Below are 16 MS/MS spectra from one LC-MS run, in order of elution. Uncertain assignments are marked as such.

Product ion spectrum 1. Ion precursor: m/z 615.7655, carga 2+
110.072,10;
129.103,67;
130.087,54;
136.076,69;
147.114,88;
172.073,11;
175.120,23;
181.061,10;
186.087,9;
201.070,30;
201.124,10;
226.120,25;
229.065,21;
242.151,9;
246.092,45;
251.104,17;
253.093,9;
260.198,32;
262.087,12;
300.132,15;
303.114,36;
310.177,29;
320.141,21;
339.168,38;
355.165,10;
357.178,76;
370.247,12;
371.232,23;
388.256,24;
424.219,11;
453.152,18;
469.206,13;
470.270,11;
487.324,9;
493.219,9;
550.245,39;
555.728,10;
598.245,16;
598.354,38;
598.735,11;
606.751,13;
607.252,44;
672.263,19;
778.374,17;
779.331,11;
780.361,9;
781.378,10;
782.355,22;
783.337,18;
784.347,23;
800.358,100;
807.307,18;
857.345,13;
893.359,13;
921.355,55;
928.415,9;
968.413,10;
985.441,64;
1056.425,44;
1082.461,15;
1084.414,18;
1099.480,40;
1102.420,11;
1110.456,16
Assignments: y6 800.358 | y1 147.114 | Y immonium 136.076 | y1-H2O 129.103 | y8 985.441 | b8 921.355 | y1-NH3 130.087 | b2 246.092 | a9 1056.425 | prec-NH3^2 607.252 | y9 1099.480 | y9^2 550.245 | b3 303.114 | y2 310.177 | int. QP 226.120 | y6-H2O 782.355 | b2-NH3 229.065 | b9 1084.414 | b7 807.307 | y6-NH3 783.337 | y9-NH3 1082.461 | int. NGQ 300.132 | a8 893.359 | int. NG 172.073 | y3 424.219 | y8-NH3 968.413 | int. GQ 186.087 | y8^2 493.219 | y7 928.415
Peptide call: MNGQPQENYK, carrying a sodium ion in place of a proton (+21.982 Da) at an undetermined site 90%

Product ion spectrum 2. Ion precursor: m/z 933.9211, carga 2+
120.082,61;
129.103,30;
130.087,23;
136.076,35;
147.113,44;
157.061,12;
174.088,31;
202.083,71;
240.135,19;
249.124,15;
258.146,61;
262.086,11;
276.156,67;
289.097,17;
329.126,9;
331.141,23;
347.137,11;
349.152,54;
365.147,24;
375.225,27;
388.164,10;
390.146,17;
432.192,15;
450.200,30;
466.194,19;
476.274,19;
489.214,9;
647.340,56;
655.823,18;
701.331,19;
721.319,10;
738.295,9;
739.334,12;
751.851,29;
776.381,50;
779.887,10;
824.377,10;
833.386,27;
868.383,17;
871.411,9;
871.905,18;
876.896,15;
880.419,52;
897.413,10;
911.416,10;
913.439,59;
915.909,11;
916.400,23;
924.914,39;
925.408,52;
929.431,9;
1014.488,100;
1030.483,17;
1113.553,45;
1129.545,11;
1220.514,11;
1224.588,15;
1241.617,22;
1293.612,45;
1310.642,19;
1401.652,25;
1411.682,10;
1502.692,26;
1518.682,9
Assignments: -
Peptide call: not identified

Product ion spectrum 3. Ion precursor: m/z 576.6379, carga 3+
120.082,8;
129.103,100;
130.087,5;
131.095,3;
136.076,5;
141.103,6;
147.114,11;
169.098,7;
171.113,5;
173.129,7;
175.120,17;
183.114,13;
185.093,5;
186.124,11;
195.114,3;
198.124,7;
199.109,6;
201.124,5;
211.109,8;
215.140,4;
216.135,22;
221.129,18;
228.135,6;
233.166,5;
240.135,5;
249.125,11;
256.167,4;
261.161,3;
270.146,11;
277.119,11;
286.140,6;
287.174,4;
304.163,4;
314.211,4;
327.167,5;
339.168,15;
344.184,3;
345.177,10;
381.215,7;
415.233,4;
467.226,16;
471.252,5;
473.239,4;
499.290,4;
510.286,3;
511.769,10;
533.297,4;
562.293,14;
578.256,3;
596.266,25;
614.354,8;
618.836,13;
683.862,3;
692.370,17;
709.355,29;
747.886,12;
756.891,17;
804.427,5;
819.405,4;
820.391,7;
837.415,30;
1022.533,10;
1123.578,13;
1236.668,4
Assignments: y6 837.415 | y5 709.355 | y4 596.266 | b2 216.135 | y10^2 692.370 | y1 175.120 | y11^2 756.891 | y3 467.226 | y8^2 562.293 | y8 1123.578 | y9^2 618.836 | y11-H2O^2 747.886 | int. EF 277.119 | int. EF-CO 249.125 | b3 345.177 | y7 1022.533 | y7^2 511.769 | F immonium 120.082 | b2-H2O 198.124 | y6-NH3 820.391 | b2-NH3 199.109 | int. FL-CO 233.166 | b3-H2O 327.167 | Y immonium 136.076 | y6-H2O 819.405 | int. LT 215.140 | int. TK[Carbamidomethyl] 287.174 | y9 1236.668 | y2 304.163 | int. TK[Carbamidomethyl]Q 415.233 | y10-NH3^2 683.862 | y4-H2O 578.256 | b8^2 510.286 | int. FL 261.161
Peptide call: SKEFLTK[Carbamidomethyl]QIEYER 90%
Calculated monoisotopic mass: 1726.8890 Da; Explained intensity: 55%; Cleavages seen: 11 of 12; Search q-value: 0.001

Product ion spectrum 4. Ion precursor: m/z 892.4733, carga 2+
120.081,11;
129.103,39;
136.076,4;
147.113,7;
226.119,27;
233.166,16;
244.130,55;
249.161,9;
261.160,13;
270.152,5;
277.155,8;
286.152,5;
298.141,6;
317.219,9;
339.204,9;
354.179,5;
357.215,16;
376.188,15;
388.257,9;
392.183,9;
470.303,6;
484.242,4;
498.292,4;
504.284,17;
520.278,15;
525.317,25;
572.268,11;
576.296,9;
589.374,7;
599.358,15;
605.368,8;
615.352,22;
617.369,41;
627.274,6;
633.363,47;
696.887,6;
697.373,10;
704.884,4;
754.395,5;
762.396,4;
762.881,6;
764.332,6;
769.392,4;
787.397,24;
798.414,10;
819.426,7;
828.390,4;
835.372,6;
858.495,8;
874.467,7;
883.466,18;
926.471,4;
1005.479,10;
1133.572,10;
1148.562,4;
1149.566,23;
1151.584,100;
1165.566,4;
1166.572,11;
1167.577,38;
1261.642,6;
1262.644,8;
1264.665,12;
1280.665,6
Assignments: b5 617.369 | y1-H2O 129.103 | y11 1167.577 | y5 525.317 | y11-H2O 1149.566 | prec-H2O^2 883.466 | b4 504.284 | a2 233.166 | int. LDK 357.215 | b5-H2O 599.358 | b3 376.188 | b2 261.160 | F immonium 120.081 | y8 798.414 | y7 697.373 | y3 317.219 | y4 388.257 | y12-H2O 1262.644 | y1 147.113 | b15^2 819.426 | a5 589.374 | y12 1280.665 | b14^2 762.881 | int. LDKL 470.303 | y9 926.471 | y13^2 704.884 | y14^2 762.396
Peptide call: FLDKLP[Oxidation]QQTGDHAGIK 45%

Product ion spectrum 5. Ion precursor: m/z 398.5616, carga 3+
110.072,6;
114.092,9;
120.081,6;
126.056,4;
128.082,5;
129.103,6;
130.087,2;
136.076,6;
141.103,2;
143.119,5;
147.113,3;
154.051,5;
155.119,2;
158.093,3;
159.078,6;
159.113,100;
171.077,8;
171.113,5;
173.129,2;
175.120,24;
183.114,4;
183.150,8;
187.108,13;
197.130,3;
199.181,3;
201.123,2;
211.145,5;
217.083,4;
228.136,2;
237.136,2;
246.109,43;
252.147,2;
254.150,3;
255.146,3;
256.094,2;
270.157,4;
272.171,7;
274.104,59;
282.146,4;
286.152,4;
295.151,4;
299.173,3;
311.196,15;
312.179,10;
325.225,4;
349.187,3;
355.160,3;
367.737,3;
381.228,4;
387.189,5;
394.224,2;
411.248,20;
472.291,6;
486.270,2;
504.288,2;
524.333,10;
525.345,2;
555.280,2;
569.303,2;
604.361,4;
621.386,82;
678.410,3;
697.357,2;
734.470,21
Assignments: a2 159.113 | y5 621.386 | int. SE[Carbamidomethyl] 274.104 | int. SE[Carbamidomethyl]-CO 246.109 | y1 175.120 | y6 734.470 | y3 411.248 | y5^2 311.196 | b2 187.108 | y2 312.179 | y4 524.333 | int. LP-CO 183.150 | H immonium 110.072 | int. SE[Carbamidomethyl]L 387.189 | int. LP 211.145 | y2-NH3 295.151 | y5-NH3 604.361 | y6^2 367.737 | y1-NH3 158.093 | int. SE[Carbamidomethyl]-H2O 256.094 | b5-H2O 555.280 | int. VH 237.136 | y8^2 504.288 | y3-NH3 394.224
Peptide call: SVSE[Carbamidomethyl]LPIVHR 75%

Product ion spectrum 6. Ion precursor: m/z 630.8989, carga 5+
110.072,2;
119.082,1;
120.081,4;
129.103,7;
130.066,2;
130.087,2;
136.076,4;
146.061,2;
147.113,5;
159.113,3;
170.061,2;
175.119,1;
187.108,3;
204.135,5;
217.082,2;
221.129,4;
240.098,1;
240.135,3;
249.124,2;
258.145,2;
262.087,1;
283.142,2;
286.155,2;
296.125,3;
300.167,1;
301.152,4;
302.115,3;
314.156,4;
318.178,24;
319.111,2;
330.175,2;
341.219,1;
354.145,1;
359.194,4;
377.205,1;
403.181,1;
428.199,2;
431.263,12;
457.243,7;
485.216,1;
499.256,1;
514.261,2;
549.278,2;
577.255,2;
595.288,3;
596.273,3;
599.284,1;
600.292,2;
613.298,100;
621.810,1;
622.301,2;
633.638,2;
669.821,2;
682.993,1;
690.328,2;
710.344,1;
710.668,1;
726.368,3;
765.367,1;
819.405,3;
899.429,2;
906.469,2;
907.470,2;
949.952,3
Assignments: y1-H2O 129.103 | y1 147.113 | F immonium 120.081 | b3 359.194 | y14^2 819.405 | y16^2 949.952 | y12^2 726.368 | b2-H2O 240.135 | H immonium 110.072 | y11^2 669.821 | b2 258.145 | y15^2 899.429 | y16^3 633.638 | y1-NH3 130.087 | y4 514.261 | y4-NH3^2 249.124 | y8-H2O^2 499.256 | y6 765.367 | y3 377.205
Peptide call: KETW[Dioxidation]QQGNTFTC[Carbamidomethyl]SVLHEGLHNHHTEK 35%

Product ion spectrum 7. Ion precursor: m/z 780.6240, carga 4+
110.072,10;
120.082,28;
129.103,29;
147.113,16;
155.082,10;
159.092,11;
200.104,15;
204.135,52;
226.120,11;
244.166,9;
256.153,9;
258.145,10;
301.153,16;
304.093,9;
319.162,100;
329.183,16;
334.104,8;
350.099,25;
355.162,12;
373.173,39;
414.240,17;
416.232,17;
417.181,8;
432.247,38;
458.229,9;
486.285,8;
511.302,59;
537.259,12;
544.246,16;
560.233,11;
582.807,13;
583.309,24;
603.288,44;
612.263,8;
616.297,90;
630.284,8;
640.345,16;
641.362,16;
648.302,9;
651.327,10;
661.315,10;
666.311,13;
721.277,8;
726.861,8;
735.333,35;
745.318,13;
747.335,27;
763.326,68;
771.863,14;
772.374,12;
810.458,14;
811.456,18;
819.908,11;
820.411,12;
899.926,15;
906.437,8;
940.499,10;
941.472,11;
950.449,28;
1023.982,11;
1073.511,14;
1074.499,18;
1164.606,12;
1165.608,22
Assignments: y1-H2O 129.103 | F immonium 120.082 | y16^2 950.449 | y18^2 1074.499 | y1 147.113 | y15^2 899.926 | b9 1073.511 | y14^2+i 820.411 | b9^2 537.259 | W immonium 159.092 | b17^2 1023.982 | y14^2 819.908 | y5 651.327 | H immonium 110.072 | b2 258.145 | b11^2 661.315 | y12^2 726.861
Peptide call: KETWQQGNTFTC[Carbamidomethyl]SVLHEGLHN[Deamidated]HHTEK 65%

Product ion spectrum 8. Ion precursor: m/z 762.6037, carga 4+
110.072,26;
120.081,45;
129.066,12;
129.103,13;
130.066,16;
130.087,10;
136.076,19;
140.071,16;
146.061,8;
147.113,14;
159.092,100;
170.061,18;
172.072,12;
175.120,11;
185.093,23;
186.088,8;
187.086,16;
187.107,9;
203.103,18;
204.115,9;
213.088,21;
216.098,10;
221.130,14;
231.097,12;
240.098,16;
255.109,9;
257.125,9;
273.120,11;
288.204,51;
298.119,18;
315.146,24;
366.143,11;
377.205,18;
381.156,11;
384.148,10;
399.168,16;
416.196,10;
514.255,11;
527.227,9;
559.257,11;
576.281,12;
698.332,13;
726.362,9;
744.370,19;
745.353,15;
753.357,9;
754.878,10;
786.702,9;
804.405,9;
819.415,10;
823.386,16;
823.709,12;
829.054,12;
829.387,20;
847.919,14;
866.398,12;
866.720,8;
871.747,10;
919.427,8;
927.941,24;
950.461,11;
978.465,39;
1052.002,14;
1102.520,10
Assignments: W immonium 159.092 | F immonium 120.081 | y16^2 978.465 | H immonium 110.072 | y15^2 927.941 | int. WQ 315.146 | b2-H2O 213.088 | a2 203.103 | y3 377.205 | b3-H2O 399.168 | y2-NH3^2 130.066 | y1 147.113 | y17^2 1052.002 | y14^2 847.919 | y11^2 698.332 | y1-H2O 129.103 | int. GN 172.072 | b2 231.097 | int. GNT 273.120 | y4 514.255 | int. TWQ 416.196 | y1-NH3 130.087 | y12^2 754.878 | int. NT 216.098 | y18^2 1102.520 | int. GNT-H2O 255.109 | int. QQ 257.125 | int. SV 187.107 | b4-H2O 527.227 | y13^2 804.405 | int. QG 186.088 | y15-NH3^2 919.427
Peptide call: ETWQQGNTFTC[Carbamidomethyl]SVLHEGLHNH[Carbamidomethyl]HTEK 20%; else ETWQQGNTFTC[Carbamidomethyl]SVLHEGLH[Carbamidomethyl]NHHTEK 20%; else ETWQQGNTFTC[Carbamidomethyl]SVLH[Carbamidomethyl]EGLHNHHTEK 15%; else ETWQQGNTFTC[Carbamidomethyl]SVLHE[Carbamidomethyl]GLHNHHTEK 5%
The peaks do not settle the modification site.

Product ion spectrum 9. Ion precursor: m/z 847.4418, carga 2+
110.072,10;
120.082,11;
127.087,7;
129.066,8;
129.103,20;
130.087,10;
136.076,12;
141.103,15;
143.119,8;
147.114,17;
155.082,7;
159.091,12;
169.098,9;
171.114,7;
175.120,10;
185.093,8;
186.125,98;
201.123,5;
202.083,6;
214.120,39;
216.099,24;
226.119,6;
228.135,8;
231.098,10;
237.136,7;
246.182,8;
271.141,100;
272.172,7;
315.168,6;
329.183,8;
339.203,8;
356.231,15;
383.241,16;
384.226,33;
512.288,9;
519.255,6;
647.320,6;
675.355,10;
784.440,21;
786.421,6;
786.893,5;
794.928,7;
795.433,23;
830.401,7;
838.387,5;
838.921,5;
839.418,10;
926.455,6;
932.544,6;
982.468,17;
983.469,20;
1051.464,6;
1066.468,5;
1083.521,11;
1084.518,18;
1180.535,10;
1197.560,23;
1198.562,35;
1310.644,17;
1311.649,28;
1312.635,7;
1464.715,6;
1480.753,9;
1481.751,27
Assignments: b3 271.141 | a2 186.125 | b2 214.120 | b4 384.226 | int. NT 216.099 | y10 1197.560 | y8+i 983.469 | y1-H2O 129.103 | y1 147.114 | y8 982.468 | y11 1310.644 | y3 383.241 | a4 356.231 | Y immonium 136.076 | y9 1083.521 | H immonium 110.072 | y5 675.355 | prec-NH3^2+i 839.418 | y1-NH3 130.087 | y10-NH3 1180.535 | y13 1480.753 | y4 512.288 | y2 246.182 | int. LNT 329.183 | int. LN 228.135 | int. GL-CO 143.119 | int. GL 171.114 | int. HV 237.136 | prec-NH3^2 838.921
Peptide call: [Carbamidomethyl]-GVGLLNTGSYYEHVK 40%

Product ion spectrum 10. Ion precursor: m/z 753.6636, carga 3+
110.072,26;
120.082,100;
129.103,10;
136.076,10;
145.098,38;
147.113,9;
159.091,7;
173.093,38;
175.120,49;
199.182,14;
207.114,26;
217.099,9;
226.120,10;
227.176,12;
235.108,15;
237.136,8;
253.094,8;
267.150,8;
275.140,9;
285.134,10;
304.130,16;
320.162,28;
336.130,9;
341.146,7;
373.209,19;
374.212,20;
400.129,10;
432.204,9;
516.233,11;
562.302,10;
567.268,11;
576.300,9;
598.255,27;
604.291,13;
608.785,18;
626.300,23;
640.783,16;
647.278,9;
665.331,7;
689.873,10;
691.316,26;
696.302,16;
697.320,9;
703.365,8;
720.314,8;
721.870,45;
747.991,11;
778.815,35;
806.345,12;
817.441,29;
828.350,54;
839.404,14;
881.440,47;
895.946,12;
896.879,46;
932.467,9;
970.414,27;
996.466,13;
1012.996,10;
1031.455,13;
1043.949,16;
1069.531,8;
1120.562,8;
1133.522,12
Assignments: -
Peptide call: unidentified

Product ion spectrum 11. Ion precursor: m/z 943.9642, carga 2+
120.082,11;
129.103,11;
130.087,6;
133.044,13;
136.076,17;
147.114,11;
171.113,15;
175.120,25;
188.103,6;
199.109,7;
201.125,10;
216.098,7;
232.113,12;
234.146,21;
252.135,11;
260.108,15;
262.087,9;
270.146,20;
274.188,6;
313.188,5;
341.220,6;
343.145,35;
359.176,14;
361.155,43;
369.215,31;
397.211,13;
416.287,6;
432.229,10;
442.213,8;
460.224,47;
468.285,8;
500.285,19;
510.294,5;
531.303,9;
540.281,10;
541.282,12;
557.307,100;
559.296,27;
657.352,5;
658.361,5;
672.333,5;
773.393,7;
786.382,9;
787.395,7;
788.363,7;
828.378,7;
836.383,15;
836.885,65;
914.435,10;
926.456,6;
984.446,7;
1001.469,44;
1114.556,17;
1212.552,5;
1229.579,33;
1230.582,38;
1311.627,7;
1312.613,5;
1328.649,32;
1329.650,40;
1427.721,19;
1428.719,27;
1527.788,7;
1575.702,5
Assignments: y4 557.307 | b4 460.224 | y8 1001.469 | b3 361.155 | y11+i 1329.650 | y10+i 1230.582 | b3-H2O 343.145 | y10 1229.579 | y11 1328.649 | y12+i 1428.719 | b5 559.296 | y1 175.120 | y12 1427.721 | y9 1114.556 | int. C[Carbamidomethyl]V 260.108 | int. C[Carbamidomethyl]VV 359.176 | C(cam) immonium 133.044 | int. C[Carbamidomethyl]V-CO 232.113 | b5-H2O 541.282 | y7 914.435 | a4 432.229 | y4-NH3 540.281 | b2 201.125 | int. TC[Carbamidomethyl] 262.087 | y6 786.382 | b4-H2O 442.213 | y11-NH3 1311.627 | y8-NH3 984.446 | b7 773.393 | int. SQ 216.098 | int. SQ-CO 188.103 | y2 274.188 | y10-NH3 1212.552 | y5 672.333 | b12-H2O 1312.613 | b6 658.361
Peptide call: VTC[Carbamidomethyl]VVVDISQNDPE[Carbamidomethyl]VR 40%

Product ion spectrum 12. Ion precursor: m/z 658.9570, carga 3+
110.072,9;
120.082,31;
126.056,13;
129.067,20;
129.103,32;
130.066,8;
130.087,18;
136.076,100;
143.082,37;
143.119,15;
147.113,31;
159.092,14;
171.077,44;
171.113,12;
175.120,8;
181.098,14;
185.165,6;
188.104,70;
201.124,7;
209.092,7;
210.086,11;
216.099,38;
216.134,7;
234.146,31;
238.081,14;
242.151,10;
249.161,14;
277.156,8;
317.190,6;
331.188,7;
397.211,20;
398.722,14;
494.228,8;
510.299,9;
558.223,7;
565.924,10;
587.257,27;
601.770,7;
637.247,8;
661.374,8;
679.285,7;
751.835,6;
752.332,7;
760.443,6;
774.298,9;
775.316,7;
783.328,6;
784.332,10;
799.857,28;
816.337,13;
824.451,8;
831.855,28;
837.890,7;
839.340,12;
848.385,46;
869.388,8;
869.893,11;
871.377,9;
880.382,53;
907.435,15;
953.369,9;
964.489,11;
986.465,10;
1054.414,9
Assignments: Y immonium 136.076 | a2 188.104 | y15^2 880.382 | y15-CH4SO^2 848.385 | b2 216.099 | y1-H2O 129.103 | y1 147.113 | y2 234.146 | F immonium 120.082 | y14-CH4SO^2 799.857 | y14^2 831.855 | y15^3 587.257 | y3 397.211 | y1-NH3 130.087 | int. LY-CO 249.161 | y8 964.489 | y15-H2O^2 871.377 | y4 510.299 | b5-NH3 494.228 | int. LY 277.156 | y10^2 601.770 | int. PPTM[Oxidation]D 558.223 | y2-H2O 216.134 | y13^2 783.328
Peptide call: NTPPTM[Oxidation]DTDGSYFLYSK plus a sodium ion in place of a proton (+21.982 Da), site not determined 90%

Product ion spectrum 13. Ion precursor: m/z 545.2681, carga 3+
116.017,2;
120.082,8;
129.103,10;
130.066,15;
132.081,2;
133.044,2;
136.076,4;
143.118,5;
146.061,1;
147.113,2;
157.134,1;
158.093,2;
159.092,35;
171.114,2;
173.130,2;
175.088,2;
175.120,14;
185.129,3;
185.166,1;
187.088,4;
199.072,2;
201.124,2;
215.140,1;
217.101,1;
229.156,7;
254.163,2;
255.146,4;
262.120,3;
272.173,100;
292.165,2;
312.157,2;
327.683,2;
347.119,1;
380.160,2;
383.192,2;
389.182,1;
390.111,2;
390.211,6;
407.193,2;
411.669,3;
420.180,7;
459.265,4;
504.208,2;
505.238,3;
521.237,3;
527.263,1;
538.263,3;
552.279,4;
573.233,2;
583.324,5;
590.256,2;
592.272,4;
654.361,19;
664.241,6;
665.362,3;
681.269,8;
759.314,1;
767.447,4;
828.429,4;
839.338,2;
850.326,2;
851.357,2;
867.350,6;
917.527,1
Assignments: y2 272.173 | W immonium 159.092 | y6 654.361 | y1 175.120 | b5 681.269 | b6 867.350 | b5-NH3 664.241 | y5 583.324 | y2-NH3 255.146 | Y immonium 136.076 | y7 767.447 | int. LA 185.129 | b4 521.237 | C(cam) immonium 133.044 | b2 292.165 | b6-NH3 850.326 | b3 407.193 | y1-NH3 158.093 | int. DNC[Carbamidomethyl] 390.111 | y2-H2O 254.163 | int. TD[Dehydrated] 199.072 | b4-NH3 504.208 | int. ALTD[Dehydrated] 383.192 | y6^2 327.683 | int. LTD[Dehydrated] 312.157 | b3-H2O 389.182 | int. C[Carbamidomethyl]W 347.119 | int. LT 215.140 | int. LA-CO 157.134
Peptide call: KYDNC[Carbamidomethyl]WLALTD[Dehydrated]PR 45%; else KYDNC[Carbamidomethyl]WLALT[Dehydrated]DPR 40%
The peaks do not settle the modification site.

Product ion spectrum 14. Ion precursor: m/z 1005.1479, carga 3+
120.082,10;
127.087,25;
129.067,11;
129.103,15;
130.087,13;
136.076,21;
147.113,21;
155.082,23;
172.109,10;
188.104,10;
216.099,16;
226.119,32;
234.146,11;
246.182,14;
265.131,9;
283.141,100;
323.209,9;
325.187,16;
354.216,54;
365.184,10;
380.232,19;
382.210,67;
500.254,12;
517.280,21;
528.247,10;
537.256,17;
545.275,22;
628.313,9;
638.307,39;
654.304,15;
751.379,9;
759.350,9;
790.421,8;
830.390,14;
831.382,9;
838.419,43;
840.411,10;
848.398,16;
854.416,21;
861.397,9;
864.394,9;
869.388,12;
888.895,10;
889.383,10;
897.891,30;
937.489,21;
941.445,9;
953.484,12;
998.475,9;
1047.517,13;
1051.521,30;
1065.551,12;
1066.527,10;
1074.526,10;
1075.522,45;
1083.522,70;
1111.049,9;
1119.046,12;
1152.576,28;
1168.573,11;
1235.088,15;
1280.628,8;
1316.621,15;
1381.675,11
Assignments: b3 283.141 | y18^2 1083.522 | b4 382.210 | a4 354.216 | y7 838.419 | y5 638.307 | int. PQ 226.119 | y18-CH4SO^2 1051.521 | y10 1152.576 | a2 127.087 | b2 155.082 | b5 545.275 | y1 147.113 | a5 517.280 | Y immonium 136.076 | y8 937.489 | int. PPK[Carbamidomethyl] 380.232 | y4 537.256 | int. QS 216.099 | b8 848.398 | int. PQV 325.187 | y1-H2O 129.103 | y22^2 1316.621 | y21^2 1235.088 | y2 246.182 | b8-H2O 830.390 | y1-NH3 130.087 | y9 1065.551 | y19^2 1119.046 | y12 1381.675 | int. QS-CO 188.104 | b5-NH3 528.247 | y18-H2O^2 1074.526 | b4-NH3 365.184 | y6 751.379 | b8-NH3 831.382 | b7-H2O 759.350 | b3-H2O 265.131 | b6-H2O 628.313 | y11 1280.628
Peptide call: GPQVYTMAPPK[Carbamidomethyl]EEM[Oxidation]TQSQVSITC[Carbamidomethyl]MVK 60%; else GPQVYTMAP[Oxidation]PK[Carbamidomethyl]EEMTQSQVSITC[Carbamidomethyl]MVK 5%; else GPQVYTMAPP[Oxidation]K[Carbamidomethyl]EEMTQSQVSITC[Carbamidomethyl]MVK 5%
The peaks do not settle the modification site.

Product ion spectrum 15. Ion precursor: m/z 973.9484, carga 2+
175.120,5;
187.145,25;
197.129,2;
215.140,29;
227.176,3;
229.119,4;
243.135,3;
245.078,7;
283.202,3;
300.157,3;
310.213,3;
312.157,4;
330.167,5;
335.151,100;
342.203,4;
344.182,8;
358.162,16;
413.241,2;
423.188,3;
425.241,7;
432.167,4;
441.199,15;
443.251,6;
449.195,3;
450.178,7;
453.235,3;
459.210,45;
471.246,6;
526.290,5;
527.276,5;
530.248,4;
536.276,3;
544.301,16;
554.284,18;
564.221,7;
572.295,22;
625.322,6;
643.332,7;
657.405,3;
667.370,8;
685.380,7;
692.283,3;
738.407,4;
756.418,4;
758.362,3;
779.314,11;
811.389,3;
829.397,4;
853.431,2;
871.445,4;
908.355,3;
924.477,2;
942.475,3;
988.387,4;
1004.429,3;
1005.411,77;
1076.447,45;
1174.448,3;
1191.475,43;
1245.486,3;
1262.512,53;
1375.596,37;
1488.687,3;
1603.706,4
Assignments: y2 335.151 | y8 1005.411 | y11 1262.512 | b4 459.210 | y9 1076.447 | y10 1191.475 | y12 1375.596 | b2 215.140 | a2 187.145 | b5 572.295 | b5-H2O 554.284 | int. LED 358.162 | a5 544.301 | b4-H2O 441.199 | y6 779.314 | b3 344.182 | b6-H2O 667.370 | y4 564.221 | b6 685.380 | y3 450.178 | int. ED 245.078 | int. LEDI 471.246 | y1 175.120 | int. DIL 342.203 | b7-H2O 738.407 | int. DI 229.119 | y14 1603.706 | y3-H2O 432.167 | b8 871.445 | b7 756.418 | y8-NH3 988.387 | y13 1488.687 | int. LE 243.135 | b9 942.475 | y11-NH3 1245.486 | y5 692.283 | int. LAD 300.157 | y7 908.355 | y10-NH3 1174.448 | int. IL 227.176 | b9-H2O 924.477 | b2-H2O 197.129 | b8-H2O 853.431 | int. DILA 413.241
Peptide call: TLEDILADAPESQNN[Deamidated]C[Carbamidomethyl]R 90%; else TLEDILADAPESQN[Deamidated]NC[Carbamidomethyl]R 10%
The peaks do not settle the modification site.
Calculated monoisotopic mass: 1945.8687 Da; Explained intensity: 89%; Cleavages seen: 15 of 16; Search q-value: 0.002

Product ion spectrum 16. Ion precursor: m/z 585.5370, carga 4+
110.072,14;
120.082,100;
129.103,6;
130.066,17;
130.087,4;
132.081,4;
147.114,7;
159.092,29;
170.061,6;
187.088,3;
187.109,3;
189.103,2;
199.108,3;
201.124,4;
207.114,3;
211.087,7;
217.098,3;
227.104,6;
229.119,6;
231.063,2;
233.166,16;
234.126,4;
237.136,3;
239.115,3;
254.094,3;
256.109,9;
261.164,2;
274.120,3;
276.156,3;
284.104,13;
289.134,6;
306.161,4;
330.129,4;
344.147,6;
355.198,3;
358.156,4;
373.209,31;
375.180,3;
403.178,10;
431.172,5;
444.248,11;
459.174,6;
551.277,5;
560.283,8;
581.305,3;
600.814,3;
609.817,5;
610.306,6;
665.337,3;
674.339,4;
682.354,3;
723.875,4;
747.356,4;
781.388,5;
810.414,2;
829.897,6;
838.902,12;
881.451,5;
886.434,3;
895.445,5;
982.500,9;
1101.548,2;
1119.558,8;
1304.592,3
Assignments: F immonium 120.082 | y3 373.209 | W immonium 159.092 | H immonium 110.072 | y15^2 838.902 | y4 444.248 | b3 403.178 | int. S[Dehydrated]W 256.109 | y9 982.500 | y10^2 560.283 | y10 1119.558 | y1 147.114 | y15-H2O^2 829.897 | y1-H2O 129.103 | int. PE 227.104 | int. DDVE 459.174 | int. ID 229.119 | int. IDD 344.147 | y10-H2O^2 551.277 | y8 881.451 | y16^2 895.445 | y14^2 781.388 | y11^2 609.817 | y1-NH3 130.087 | y12^2 674.339 | y13^2 723.875 | int. DDV 330.129 | int. ID-CO 201.124 | a3 375.180 | int. VH 237.136 | b2 217.098 | y16-H2O^2 886.434 | y6 682.354 | y3-H2O 355.198 | int. HT 239.115 | y11-H2O^2 600.814 | y5 581.305 | int. PE-CO 199.108 | y2 276.156 | y3^2 187.109 | a2 189.103 | y10-H2O 1101.548 | int. DD 231.063 | y7 810.414
Peptide call: FS[Dehydrated]WFIDDVEVHTAQTHAPEK 65%; else FSWFID[Dehydrated]DVEVHTAQTHAPEK 20%
The peaks do not settle the modification site.

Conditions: The sample originates from Homo sapiens. Proteins were digested with trypsin. Run on Q Exactive, fragmented with HCD.